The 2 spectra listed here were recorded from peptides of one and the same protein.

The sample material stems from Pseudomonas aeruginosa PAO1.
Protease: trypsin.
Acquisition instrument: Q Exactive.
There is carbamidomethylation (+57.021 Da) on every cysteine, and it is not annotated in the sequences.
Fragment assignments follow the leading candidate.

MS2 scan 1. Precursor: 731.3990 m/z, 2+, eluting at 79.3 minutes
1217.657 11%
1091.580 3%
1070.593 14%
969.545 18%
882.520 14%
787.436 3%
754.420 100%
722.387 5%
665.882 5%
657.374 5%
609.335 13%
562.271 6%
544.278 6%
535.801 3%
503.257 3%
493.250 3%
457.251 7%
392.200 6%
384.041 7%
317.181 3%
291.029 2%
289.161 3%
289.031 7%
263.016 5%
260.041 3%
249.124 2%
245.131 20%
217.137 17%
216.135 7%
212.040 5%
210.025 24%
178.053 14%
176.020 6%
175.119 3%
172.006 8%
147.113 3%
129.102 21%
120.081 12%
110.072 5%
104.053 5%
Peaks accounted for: y(1) +R 175.119 | y(4) +PQG 457.251 | y(5) +S 544.278 | y(6) +L 657.374 | y(7) +P 754.420 | y(8) +K 882.520 | y(9) +S 969.545 | y(10) +T 1070.593 | y(10)²⁺ 535.801 | y(11) +F 1217.657 | y(11)²⁺ 609.335 | y(12)²⁺ +L 665.882 | b(2) +ML 245.131 | b(3) +F 392.200 | b(4) +T 493.250 | b(5)-H2O 562.271 | a(2) 217.137 | p-H2O²⁺ 722.387 | int SK 216.135 | int FT 249.124 | int TSK 317.181 | M immonium 104.053 | F immonium 120.081
Proposed sequence: MLFTSKPLSPQGR
Match probability: 99%

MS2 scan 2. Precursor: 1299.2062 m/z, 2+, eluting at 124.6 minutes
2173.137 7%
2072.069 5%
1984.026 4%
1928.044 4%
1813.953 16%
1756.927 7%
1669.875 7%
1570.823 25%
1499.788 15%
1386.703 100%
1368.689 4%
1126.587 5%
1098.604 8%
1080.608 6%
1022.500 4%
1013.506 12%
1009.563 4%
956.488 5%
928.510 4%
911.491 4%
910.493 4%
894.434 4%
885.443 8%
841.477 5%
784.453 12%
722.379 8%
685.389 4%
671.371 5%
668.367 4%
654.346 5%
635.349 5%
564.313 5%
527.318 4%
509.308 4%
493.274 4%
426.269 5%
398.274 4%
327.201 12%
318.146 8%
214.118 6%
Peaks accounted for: y(4) 493.274 | y(5) +A 564.313 | y(6) +A 635.349 | y(7) +S 722.379 | y(8) +Y 885.443 | y(9) +A 956.488 | y(10) +G 1013.506 | y(11) +L 1126.587 | y(13) +PY 1386.703 | y(14) +I 1499.788 | y(15) +A 1570.823 | y(16) +V 1669.875 | y(17) +S 1756.927 | y(18) +G 1813.953 | y(20) +GL 1984.026 | b(3) +LVN 327.201 | b(4) +V 426.269 | b(5) +T 527.318 | b(7) +SG 671.371 | b(8) +L 784.453 | b(9) +G 841.477 | b(10) +S 928.510 | b(12) +VA 1098.604 | y(13)-H2O 1368.689 | b(5)-H2O 509.308 | b(7)-NH3 654.346 | b(10)-H2O 910.493 | b(10)-NH3 911.491 | b(11)-H2O 1009.563 | b(12)-H2O 1080.608 | a(4) 398.274 | int VN 214.118
Proposed sequence: LVNVTSGLGSVAIPYLGAYSAAQFAK
Match probability: 99%

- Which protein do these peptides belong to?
  Probable short chain dehydrogenase (PA3330, Q9HYR5).

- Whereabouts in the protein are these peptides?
  MLFTSKPLSPQGR (1-13), LVNVTSGLGSVAIPYLGAYSAAQFAK (143-168).

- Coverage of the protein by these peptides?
  13% (39 of 304 residues).